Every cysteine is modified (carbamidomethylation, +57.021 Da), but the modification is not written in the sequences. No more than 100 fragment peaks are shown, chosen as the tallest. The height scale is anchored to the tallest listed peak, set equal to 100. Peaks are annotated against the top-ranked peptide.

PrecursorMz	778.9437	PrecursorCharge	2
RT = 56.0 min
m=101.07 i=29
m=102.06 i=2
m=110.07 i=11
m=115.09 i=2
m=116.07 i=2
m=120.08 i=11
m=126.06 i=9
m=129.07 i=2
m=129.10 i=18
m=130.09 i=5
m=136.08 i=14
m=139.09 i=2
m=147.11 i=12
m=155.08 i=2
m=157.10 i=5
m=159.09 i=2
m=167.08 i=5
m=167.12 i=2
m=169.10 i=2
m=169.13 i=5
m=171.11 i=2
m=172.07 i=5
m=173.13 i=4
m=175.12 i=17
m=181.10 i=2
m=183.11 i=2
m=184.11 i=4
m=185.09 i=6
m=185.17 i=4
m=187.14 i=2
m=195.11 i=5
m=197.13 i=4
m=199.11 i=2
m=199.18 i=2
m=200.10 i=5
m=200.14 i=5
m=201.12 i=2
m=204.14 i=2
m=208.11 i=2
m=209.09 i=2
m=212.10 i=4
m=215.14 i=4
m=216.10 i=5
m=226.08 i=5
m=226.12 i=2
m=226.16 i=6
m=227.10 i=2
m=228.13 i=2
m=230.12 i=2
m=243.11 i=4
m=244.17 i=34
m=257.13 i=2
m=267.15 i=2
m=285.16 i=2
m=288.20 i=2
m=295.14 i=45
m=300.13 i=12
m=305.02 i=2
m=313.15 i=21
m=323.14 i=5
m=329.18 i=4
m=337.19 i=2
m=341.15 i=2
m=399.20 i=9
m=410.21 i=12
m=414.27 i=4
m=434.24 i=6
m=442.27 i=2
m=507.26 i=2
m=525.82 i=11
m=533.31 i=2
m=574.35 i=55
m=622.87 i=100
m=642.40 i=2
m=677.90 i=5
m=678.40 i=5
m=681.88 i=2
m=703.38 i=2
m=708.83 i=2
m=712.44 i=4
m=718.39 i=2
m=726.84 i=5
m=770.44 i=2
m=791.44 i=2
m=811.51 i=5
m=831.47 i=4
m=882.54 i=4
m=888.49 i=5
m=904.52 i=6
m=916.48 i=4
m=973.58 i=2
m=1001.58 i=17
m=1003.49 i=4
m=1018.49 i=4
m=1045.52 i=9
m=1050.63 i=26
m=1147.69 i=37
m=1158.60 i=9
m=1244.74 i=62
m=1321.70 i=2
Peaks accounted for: 147.11 is y1 +K, 244.17 is y2 +P, 414.27 is y4 +GL, 712.44 is y7 +NAL, 811.51 is y8 +V, 882.54 is y9 +A, 1050.63 is y11 +PA, 525.82 is y11^2+, 1147.69 is y12 +P, 574.35 is y12^2+, 1244.74 is y13 +P, 622.87 is y13^2+, 185.09 is b2 +PS, 313.15 is b3 +Q, 410.21 is b4 +P, 507.26 is b5 +P, 129.10 is y1-H2O, 130.09 is y1-NH3, 226.16 is y2-H2O, 678.40 is y14-NH3^2+, 167.08 is b2-H2O, 295.14 is b3-H2O, 157.10 is a2, 285.16 is a3, 770.44 is parent-NH3^2+, 167.12 is int. PP-CO, 169.10 is int. PA, 171.11 is int. AV, 195.11 is int. PP, 216.10 is int. SQ, 226.12 is int. QP, 337.19 is int. PPAA, 434.24 is int. PPPAA, 533.31 is int. PPPAAV, 101.07 is immonium Q
Top hit: PSQPPPAAVNALGLPK (near certain)
Calculated monoisotopic mass: 1555.8722 Da
Backbone bonds with an ion: 10 of 15
From protein: Palladin (PALLD, Q8WX93)
Protein's organism: Homo sapiens
Measured neutral mass: 1555.873 Da
Order taken from the database: P1-S2, P6-A7, N10-L12, G13-L14

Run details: Biological source: Homo sapiens. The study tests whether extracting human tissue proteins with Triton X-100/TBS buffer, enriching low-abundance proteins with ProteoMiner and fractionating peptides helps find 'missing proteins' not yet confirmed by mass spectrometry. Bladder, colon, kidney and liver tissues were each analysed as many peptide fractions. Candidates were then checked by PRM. Acquired with HCD fragmentation.